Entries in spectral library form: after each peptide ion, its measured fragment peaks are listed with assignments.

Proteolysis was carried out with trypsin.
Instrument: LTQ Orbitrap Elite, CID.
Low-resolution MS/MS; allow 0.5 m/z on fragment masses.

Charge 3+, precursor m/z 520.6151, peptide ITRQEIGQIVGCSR
```text
249.09:0.076
258.15:0.087
261.16:0.070 (y5++)
277.13:0.086
286.31:0.056
317.56:0.066
365.17:0.094 (y3+)
371.26:0.108 (b3+)
372.71:0.065
407.37:0.055
408.44:0.057
422.18:1.000 (y4+)
423.18:0.175 (y4+ 13C)
424.08:0.058
446.71:0.093
449.56:0.103 (y12+++)
450.40:0.066
455.07:0.232
455.75:0.128
456.35:0.112
461.48:0.055
463.89:0.618 (b8++)
464.85:0.056
487.26:0.103
489.36:0.064
497.59:0.067
499.39:0.070 (b4+)
501.31:0.053
502.42:0.234
503.29:0.286 (y5-H2O+)
504.28:0.360 (y5-NH3+)
505.13:0.092 (y5-NH3+ 13C)
506.25:0.247
506.94:0.165
509.23:0.057
511.17:0.506
511.92:0.384
513.43:0.059
556.00:0.138
561.19:0.181
561.98:0.063
569.98:0.623 (b10++)
570.87:0.096
581.58:0.137
590.30:0.061
591.50:0.073
597.58:0.359
598.53:0.137
609.14:0.067
610.18:0.068
628.40:0.105 (b5+)
630.42:0.053
634.42:0.284 (y6+)
635.42:0.102 (y6+ 13C)
673.50:0.079 (y12++)
679.00:0.063
705.19:0.077
724.10:0.052 (y13++)
741.41:0.123 (b6+)
763.44:0.193
764.35:0.094
798.49:0.076 (b7+)
926.52:0.178 (b8+)
927.57:0.070 (b8+ 13C)
```
Posterior probability: 99%

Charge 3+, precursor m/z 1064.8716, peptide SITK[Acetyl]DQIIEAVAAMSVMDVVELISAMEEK
```text
387.18:0.123
536.12:0.297 (b9++)
607.31:0.501 (y5+)
622.11:0.117
656.68:0.172 (b12++)
694.44:0.870 (y6+)
695.52:0.367 (y6+ 13C)
760.24:0.211
761.43:0.123
793.17:0.144
807.44:0.344 (y7+)
808.41:0.192 (y7+ 13C)
813.92:0.129
828.55:0.241 (b7+)
837.63:0.157
841.75:0.336 (b16-H2O++)
873.44:0.131
884.51:0.179
918.73:0.164
920.53:0.381 (y8+)
941.64:0.289 (b8+)
942.75:0.111 (b8+ 13C)
951.87:0.132
962.15:0.114
986.56:0.146
1010.39:0.160
1023.42:0.284 (b19++)
1033.34:0.431
1034.59:0.117
1044.40:0.247
1049.80:0.289
1051.63:0.155
1072.97:0.227 (b20++)
1099.99:0.217
1157.97:0.255
1193.84:0.565 (b22++)
1194.63:0.142
1203.72:0.128
1240.78:0.662 (b11+)
1241.90:0.321 (b11+ 13C)
1244.56:0.235
1250.42:1.000 (b23++)
1251.17:0.241
1294.87:0.135 (y24-H2O++ or b12-NH3+)
1311.90:0.151 (b12+)
1320.63:0.416
1321.38:0.141
1329.58:0.121 (b25++)
1330.45:0.151
1382.91:0.149 (b13+)
1383.80:0.114 (b13+ 13C)
1395.50:0.475
1412.54:0.135
1445.85:0.131
1460.41:0.143
1493.91:0.188 (y13+)
1513.91:0.649 (b14+)
1514.85:0.296 (b14+ 13C)
1516.00:0.162
1524.03:0.163 (b28++)
1592.89:0.111 (y14+)
1686.60:0.117
1700.02:0.146 (b16+)
1701.16:0.150 (b16+ 13C)
```
Posterior probability: 98%